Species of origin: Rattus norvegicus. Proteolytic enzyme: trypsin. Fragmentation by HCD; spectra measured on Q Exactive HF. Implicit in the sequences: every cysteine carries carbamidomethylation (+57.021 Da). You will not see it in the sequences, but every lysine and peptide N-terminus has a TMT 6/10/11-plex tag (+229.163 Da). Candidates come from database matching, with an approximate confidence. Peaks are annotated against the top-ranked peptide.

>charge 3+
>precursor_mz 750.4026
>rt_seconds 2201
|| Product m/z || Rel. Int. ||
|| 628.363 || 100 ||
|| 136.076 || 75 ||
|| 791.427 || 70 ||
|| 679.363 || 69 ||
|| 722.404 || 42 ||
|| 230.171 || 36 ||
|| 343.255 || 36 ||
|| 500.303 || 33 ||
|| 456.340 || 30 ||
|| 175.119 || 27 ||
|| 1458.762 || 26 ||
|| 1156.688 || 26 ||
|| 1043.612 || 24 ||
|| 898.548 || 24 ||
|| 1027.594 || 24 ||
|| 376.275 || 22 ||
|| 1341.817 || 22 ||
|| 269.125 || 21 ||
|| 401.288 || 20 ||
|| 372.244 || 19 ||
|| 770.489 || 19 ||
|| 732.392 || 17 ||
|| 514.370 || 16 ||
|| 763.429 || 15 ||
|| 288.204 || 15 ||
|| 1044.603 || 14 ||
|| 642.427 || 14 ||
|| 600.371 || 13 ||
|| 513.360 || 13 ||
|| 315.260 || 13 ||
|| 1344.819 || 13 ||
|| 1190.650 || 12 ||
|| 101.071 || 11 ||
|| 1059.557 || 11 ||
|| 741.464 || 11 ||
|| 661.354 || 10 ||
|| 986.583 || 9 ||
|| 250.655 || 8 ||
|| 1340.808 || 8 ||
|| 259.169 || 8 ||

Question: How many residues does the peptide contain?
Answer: The peptide is 17 residues long.

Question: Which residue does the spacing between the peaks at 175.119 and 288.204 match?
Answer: The gap equals 113.085 and corresponds to leucine or isoleucine (L/I), which has a residue mass of 113.084.

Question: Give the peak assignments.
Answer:
ion	m/z
y1 +R	175.119
y2 +I	288.204
y3 +L	401.288
y4 +I	514.370
y5 +Q	642.427
y6 +Q	770.489
y7 +Q	898.548
y8 +E	1027.594
y9 +Y	1190.650
y12 +PGN	1458.762
b2 +AA	372.244
b3 +Q	500.303
b4 +Q	628.363
b5 +Y	791.427
a4	600.371
a5	763.429
int(PGN)	269.125
immonium Q	101.071
immonium Y	136.076
whole tag	230.171

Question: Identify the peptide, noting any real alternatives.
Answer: AAQQYPGNYEQQQILIR - almost certain

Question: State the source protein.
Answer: Golgi resident protein GCP60 (Acbd3, Q7TNY6), residues 259 to 275.

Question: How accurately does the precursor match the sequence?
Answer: Since the calculated m/z is 750.4007, the error works out to +2.5 ppm.

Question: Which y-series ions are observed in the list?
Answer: y1, y2, y3, y4, y5, y6, y7, y8, y9 and y12.

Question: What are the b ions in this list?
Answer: b2, b3, b4 and b5.